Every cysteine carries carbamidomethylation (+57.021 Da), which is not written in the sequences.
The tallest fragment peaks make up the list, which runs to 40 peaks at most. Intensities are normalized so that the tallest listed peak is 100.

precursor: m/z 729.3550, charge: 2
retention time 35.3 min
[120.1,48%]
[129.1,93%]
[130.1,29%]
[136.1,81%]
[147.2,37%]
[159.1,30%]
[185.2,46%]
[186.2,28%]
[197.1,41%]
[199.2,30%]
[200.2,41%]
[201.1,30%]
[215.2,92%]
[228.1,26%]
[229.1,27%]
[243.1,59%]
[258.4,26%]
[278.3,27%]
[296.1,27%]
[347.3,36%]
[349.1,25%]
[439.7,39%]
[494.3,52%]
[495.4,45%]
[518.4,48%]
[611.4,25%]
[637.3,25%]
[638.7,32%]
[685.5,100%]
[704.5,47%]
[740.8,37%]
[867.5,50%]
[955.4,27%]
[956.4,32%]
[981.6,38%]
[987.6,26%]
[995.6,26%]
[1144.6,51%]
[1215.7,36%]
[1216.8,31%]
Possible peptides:
1. EIAYNYWNSGIK (confidence 0.98)
Mods: none
Elemental formula: C68H96N16O20
Calculated monoisotopic mass: 1456.6987 Da
Precursor error: -2.2 ppm
Share of listed intensity explained: 44%
Observed mass: 1456.695 Da
Order not shown by the fragments: E1-I2, N8-I11
Peak labels: 129.1 (y1-H2O+), 136.1 (imm Y), 147.2 (y1+), 159.1 (imm W), 215.2 (a2+), 243.1 (b2+), 296.1 (b3-H2O+), 518.4 (y5+), 704.5 (y6+), 867.5 (y7+), 981.6 (y8+), 1144.6 (y9+), 1215.7 (y10+), 1216.8 (y10+ 13C)

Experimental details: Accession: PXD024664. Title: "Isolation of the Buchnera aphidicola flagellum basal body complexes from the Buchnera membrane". Source organism: Buchnera aphidicola str. APS (Acyrthosiphon pisum). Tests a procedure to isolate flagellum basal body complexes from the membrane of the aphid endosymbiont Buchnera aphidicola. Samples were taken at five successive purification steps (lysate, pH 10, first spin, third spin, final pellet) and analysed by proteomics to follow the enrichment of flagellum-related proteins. Sample conditions: strain: APS (symbiont of Acyrthosiphon pisum); material: Buchnera cells isolated from pea aphids; host: Acyrthosiphon pisum line LSR1, 4th instar. Cleavage enzyme: trypsin. Instrument: Orbitrap Fusion. Low-resolution MS/MS; allow 0.5 m/z on fragment masses.